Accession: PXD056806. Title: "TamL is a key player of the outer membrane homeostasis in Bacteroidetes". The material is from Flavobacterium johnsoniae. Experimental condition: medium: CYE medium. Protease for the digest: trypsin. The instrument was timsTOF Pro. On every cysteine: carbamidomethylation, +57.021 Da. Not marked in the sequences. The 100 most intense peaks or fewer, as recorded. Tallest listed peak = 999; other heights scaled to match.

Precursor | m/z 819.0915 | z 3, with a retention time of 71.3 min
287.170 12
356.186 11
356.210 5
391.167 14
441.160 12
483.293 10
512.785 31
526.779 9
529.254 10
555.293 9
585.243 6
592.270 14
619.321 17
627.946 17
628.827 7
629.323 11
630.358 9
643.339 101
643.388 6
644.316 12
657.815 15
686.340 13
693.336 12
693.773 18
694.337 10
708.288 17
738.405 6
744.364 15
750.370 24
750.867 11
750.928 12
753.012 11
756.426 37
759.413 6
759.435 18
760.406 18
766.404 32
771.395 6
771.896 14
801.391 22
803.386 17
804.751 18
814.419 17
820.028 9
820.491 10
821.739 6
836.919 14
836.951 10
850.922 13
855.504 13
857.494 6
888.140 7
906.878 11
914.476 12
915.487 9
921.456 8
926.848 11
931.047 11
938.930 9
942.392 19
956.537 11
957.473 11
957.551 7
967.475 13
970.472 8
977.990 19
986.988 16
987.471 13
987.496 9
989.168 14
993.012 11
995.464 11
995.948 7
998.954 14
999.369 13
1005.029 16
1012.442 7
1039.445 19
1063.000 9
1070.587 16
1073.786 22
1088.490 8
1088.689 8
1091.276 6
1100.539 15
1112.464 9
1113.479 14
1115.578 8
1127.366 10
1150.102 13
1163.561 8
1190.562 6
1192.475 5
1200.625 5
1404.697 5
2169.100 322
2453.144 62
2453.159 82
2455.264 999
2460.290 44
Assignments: 2455.26 is prec; 2169.10 is y19; 643.34 is y5; 756.43 is y6; 766.40 is y20^3; 750.37 is b14^2; 977.99 is y17-18^2; 986.99 is y17^2; 1070.59 is y9; 855.50 is y7; 287.17 is b3; 693.34 is b13^2; 750.87 is b14^2 iso1; 956.54 is y8; 483.29 is b5; 529.25 is y4-17; 555.29 is b11^2; 630.36 is b6; 987.50 is y17^2 iso1; 526.78 is b10^2; 628.83 is b12^2; 738.41 is y6-18; 759.41 is b7
Top candidate: TGKPVFEGVHGFENTVIPELER - 90%
Formula: C111H171N29O34
Intensity explained: 61%
Backbone bonds with an ion: 13 of 21
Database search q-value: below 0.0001
Protein: Magnesium chelatase subunit I (SAMN05444388_10792, A0A1M5QNE8)
Location: 36-57